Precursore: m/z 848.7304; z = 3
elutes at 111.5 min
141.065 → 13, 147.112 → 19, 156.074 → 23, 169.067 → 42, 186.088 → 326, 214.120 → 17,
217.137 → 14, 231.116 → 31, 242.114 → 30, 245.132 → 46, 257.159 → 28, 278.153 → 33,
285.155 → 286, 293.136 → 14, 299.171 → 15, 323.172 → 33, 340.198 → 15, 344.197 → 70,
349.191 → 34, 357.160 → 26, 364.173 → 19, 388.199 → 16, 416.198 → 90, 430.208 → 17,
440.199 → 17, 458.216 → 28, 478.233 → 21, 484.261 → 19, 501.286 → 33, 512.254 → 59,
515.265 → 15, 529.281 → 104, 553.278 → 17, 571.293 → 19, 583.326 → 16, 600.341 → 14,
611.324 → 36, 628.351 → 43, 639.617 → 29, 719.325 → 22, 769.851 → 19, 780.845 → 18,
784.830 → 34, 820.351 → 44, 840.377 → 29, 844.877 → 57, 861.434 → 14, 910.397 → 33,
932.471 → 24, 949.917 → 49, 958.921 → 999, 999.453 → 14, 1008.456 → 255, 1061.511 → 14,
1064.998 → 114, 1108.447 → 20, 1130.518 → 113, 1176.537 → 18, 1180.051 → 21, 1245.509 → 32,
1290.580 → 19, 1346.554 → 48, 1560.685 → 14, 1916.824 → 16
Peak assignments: 147.112 = y(1) +K, 278.153 = y(2) +M, 349.191 = y(3) +A, 478.233 = y(4) +E, 1108.447 = y(10), 1245.509 = y(11) +H, 1346.554 = y(12) +T, 1560.685 = y(14) +TI, 780.845 = y(14)^2, 844.877 = y(16)^2 +GA, 910.397 = y(17)^2 +M, 1916.824 = y(18) +P, 958.921 = y(18)^2, 1008.456 = y(19)^2 +V, 1064.998 = y(20)^2 +L, 1130.518 = y(21)^2 +M, 1180.051 = y(22)^2 +V, 186.088 = b(2) +AN, 285.155 = b(3) +V, 416.198 = b(4) +M, 529.281 = b(5) +L, 628.351 = b(6) +V, 949.917 = y(18)-H2O^2, 999.453 = y(19)-H2O^2, 512.254 = b(5)-NH3, 611.324 = b(6)-NH3, 257.159 = a(3), 388.199 = a(4), 501.286 = a(5), 214.120 = internal-NV, 217.137 = internal-ML-CO, 231.116 = internal-VM, 245.132 = internal-ML, 357.160 = internal-PMGA, 571.293 = internal-PMGATI
Best candidate: ANVMLVPMGATITHDDEAAEEAMK
Probability: 99%
Next best: none
Precursor error: -0.5 ppm; Share of listed intensity explained: 82%; Backbone bonds with an ion: 15 of 23

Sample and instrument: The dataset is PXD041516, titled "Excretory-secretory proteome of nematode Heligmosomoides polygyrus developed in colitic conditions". The material is from Heligmosomoides polygyrus bakeri. Experimental condition: material: excretory-secretory products; time: L4 stage (6 days post infection). Digestion: trypsin. MS/MS acquired on LTQ Orbitrap Elite.